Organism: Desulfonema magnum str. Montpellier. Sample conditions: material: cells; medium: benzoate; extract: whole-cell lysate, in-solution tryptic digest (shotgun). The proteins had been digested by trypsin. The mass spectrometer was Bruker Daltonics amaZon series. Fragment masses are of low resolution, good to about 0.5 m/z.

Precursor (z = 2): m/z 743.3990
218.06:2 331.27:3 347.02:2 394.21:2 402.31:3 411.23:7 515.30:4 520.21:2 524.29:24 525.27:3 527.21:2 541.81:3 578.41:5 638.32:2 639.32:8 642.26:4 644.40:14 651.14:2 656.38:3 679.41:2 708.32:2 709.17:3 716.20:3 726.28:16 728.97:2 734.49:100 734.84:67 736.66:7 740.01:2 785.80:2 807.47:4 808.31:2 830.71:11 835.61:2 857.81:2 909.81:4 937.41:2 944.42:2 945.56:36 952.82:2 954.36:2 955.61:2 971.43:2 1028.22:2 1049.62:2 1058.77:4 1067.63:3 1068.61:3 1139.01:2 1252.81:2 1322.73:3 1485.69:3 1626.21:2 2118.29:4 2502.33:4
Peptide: QGQNLDSVEIALAK [0.99]
Formula: C63H108N18O23
Theoretical neutral mass: 1484.7835 Da
Mass error: -0.0 ppm
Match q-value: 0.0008
Measured neutral mass: 1484.783 Da
Ions assigned:
y2	218.06
y3	331.27
y4	402.31
b4-NH3	411.23
y5	515.30
b5-NH3	524.29
b5-NH3 isotope	525.27
b6-H2O	638.32
b6-NH3	639.32
y6	644.40
b6	656.38
y13 2+	679.41
b7-NH3	726.28
precursor-H2O 2+	734.49
y8	830.71
y9	945.56
b9-NH3	954.36
b9	971.43
y10	1058.77
b10-NH3	1067.63
b10-NH3 isotope	1068.61
b13-NH3	1322.73